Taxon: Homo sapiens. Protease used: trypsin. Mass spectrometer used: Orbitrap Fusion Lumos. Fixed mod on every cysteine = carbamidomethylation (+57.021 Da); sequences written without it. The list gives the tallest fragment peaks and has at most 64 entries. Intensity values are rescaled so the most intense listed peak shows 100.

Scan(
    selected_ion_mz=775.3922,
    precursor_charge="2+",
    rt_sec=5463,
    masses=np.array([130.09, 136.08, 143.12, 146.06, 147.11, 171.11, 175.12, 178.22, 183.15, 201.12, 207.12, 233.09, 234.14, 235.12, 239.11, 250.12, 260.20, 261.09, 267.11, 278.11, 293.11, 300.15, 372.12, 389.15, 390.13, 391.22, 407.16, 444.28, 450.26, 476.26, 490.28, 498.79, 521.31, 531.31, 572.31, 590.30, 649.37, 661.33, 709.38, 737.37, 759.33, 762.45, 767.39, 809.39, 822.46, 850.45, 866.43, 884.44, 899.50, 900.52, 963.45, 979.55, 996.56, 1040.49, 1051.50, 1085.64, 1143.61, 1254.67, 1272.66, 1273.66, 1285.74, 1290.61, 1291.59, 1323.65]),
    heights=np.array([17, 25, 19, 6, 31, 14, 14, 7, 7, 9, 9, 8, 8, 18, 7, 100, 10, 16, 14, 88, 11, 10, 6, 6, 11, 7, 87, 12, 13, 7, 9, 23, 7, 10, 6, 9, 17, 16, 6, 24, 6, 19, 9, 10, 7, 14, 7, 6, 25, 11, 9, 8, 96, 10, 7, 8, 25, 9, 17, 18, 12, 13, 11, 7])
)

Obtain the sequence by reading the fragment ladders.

The precursor is at m/z 775.3922, its charge is 2+, and its neutral mass is 1548.770 Da.

The y series goes from the C-terminus, and its starting value is water plus a proton (19.018):
y1 147.11: +128.09 = K
y2 260.20: +113.09 = L/I
y4 521.31: +261.11 = a gap, perhaps F + N
y5 649.37: +128.06 = Q
y6 762.45: +113.08 = L/I
y7 899.50: +137.05 = H
y8 996.56: +97.06 = P
y10 1272.66: +276.10 = a gap, perhaps E + F
Going from the last y ion to the whole peptide (MH+): 277.12 = a gap, perhaps N + Y

b ions in order from the N-terminus, measured from a proton (1.007):
b2 278.11: +277.10 = a gap, perhaps N + Y
b3 407.16: +129.05 = E

b 407.16 plus y 996.56 differs from the neutral mass plus two protons by 147.06 = F

What the steps support is <gap 277.10>EFPHLQ<gap 261.11>LK; they leave the rest open. L is written for L/I.

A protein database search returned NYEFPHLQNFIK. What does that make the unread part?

NY weighs 277.106, for the gap of 277.10.
NF weighs 261.111, for the gap of 261.11.
Whole peptide: calculated 1548.773 Da, measured 1548.770.

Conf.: 0.99
Explained peaks: 147.11 y_1, 260.20 y_2, 521.31 y_4, 649.37 y_5, 762.45 y_6, 899.50 y_7, 450.26 y_7^2, 996.56 y_8, 498.79 y_8^2, 572.31 y_9^2, 1272.66 y_10, 278.11 b_2, 407.16 b_3, 130.09 y_1-NH3, 979.55 y_8-NH3, 1254.67 y_10-H2O, 261.09 b_2-NH3, 389.15 b_3-H2O, 390.13 b_3-NH3, 250.12 a_2, 207.12 internal PH-CO, 235.12 internal PH, 293.11 internal YE, 476.26 internal PHLQ, 590.30 internal PHLQN, 737.37 internal PHLQNF, 136.08 imm. Y, 1273.66 y_10 iso1